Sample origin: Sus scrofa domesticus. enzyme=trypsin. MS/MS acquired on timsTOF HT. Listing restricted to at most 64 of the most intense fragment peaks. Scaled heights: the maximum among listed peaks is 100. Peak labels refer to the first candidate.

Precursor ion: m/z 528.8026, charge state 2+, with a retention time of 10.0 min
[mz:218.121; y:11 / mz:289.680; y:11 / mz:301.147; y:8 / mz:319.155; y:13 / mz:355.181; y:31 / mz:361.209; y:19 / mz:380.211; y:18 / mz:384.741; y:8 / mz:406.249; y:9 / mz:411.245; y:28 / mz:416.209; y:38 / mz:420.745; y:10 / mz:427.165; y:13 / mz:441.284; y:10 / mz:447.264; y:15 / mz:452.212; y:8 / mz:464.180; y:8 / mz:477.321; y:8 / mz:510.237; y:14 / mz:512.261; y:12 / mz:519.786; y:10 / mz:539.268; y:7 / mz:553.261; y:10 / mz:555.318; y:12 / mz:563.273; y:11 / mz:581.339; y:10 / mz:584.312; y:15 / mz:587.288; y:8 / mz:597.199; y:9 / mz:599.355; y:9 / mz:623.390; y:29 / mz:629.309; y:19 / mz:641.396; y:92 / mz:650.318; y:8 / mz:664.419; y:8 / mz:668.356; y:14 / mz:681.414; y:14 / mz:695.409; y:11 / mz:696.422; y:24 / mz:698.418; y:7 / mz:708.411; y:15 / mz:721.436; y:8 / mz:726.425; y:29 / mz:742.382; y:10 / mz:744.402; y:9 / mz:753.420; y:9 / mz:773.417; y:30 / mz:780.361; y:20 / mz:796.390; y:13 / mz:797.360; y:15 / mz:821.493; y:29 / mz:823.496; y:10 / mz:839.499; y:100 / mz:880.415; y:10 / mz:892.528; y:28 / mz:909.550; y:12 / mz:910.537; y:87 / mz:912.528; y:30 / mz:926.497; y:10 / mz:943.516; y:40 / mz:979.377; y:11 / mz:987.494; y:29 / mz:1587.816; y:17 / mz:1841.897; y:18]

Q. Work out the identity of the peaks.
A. 319.155 = y3, 416.209 = y4, 773.417 = y7, 943.516 = y9, 641.396 = b6, 839.499 = b8, 910.537 = b9, 301.147 = y3-18, 926.497 = y9-17, 623.390 = b6-18, 721.436 = b7-17, 361.209 = b7-17^2+, 821.493 = b8-18, 411.245 = b8-18^2+, 892.528 = b9-18, 447.264 = b9-17^2+

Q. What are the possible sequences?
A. IGLKTQPTAQ (99%)